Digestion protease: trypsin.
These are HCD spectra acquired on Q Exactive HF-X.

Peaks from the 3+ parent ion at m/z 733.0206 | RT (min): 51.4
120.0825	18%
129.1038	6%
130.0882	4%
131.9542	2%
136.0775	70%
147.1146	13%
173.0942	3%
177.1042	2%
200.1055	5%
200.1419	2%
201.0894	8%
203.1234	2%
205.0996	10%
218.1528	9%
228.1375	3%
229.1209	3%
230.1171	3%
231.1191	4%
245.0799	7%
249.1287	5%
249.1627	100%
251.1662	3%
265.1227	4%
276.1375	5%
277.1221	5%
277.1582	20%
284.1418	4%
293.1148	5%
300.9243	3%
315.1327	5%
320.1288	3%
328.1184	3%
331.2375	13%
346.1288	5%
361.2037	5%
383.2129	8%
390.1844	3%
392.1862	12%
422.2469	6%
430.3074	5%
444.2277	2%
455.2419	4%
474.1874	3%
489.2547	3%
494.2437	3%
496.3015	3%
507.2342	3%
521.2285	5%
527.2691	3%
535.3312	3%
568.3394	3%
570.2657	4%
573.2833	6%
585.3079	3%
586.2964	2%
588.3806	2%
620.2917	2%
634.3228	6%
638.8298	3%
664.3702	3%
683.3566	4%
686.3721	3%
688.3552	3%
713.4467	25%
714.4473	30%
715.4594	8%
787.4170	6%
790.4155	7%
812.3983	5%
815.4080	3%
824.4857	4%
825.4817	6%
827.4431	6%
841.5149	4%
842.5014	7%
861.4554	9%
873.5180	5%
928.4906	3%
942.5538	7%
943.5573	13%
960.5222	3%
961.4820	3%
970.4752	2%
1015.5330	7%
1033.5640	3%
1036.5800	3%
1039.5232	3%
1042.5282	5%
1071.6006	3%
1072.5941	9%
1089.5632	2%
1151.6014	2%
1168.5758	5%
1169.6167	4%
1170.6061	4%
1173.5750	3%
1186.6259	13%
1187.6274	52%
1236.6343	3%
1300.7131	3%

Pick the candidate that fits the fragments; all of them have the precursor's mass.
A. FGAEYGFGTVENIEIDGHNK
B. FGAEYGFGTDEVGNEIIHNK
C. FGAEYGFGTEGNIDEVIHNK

Pick A, FGAEYGFGTVENIEIDGHNK. How many b and y ions match? 11 for A, 5 for B and 5 for C.

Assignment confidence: 99%
Ions assigned:
m/z 120.0825: immonium F
m/z 129.1038: y1-H2O
m/z 130.0882: y1-NH3
m/z 136.0775: immonium Y
m/z 147.1146: y1
m/z 177.1042: a2
m/z 205.0996: b2
m/z 276.1375: b3
m/z 277.1221: y5-NH3²⁺
m/z 455.2419: y4
m/z 570.2657: y5
m/z 634.3228: y11²⁺
m/z 683.3566: y6
m/z 812.3983: y7
m/z 815.4080: y15²⁺
m/z 1039.5232: y9
m/z 1168.5758: y10
Probable second peptide in the scan: YIDETQPWVLAK (2+), giving y2 218.1528, b2 277.1582, y3 331.2375, b3 392.1862, y4 430.3074, b4 521.2285, y6 713.4467, y8 942.5538, y9 1071.6006, y10 1186.6259